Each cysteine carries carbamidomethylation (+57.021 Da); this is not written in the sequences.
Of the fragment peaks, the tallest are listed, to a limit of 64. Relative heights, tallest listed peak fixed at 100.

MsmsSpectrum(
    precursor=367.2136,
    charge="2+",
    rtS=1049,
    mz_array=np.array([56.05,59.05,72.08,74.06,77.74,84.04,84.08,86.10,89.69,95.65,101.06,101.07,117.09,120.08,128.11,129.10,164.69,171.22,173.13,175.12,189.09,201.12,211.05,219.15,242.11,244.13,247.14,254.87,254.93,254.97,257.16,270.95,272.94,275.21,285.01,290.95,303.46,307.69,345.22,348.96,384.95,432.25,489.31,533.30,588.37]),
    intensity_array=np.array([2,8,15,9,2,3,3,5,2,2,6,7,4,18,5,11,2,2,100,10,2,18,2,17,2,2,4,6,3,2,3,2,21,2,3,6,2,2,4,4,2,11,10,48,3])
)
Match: TVTSAVR [90%]
Mods: none
Calculated mass: 732.4130 Da
Error: -0.5 ppm
Protein: GTP cyclohydrolase 1 (folE, A0ABM5LY39)
Organism: Bacillus atrophaeus
Order not shown by the fragments: T1-V2, A5-V6
Explained peaks:
* 175.12 = y1
* 345.22 = y3
* 432.25 = y4
* 533.30 = y5
* 201.12 = b2
* 257.16 = y2-NH3
* 307.69 = y6-H2O(2+)
* 74.06 = a1
* 173.13 = a2
* 189.09 = TS internal
* 72.08 = imm V

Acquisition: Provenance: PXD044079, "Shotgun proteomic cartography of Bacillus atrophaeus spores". Sample: Bacillus atrophaeus ATCC 9372. Conditions of this sample: strain: ATCC 9372; material: spores; extract: SDS-PAGE single band, trypsin digest. Proteolysis was carried out with trypsin. Spectra were acquired on Q Exactive HF.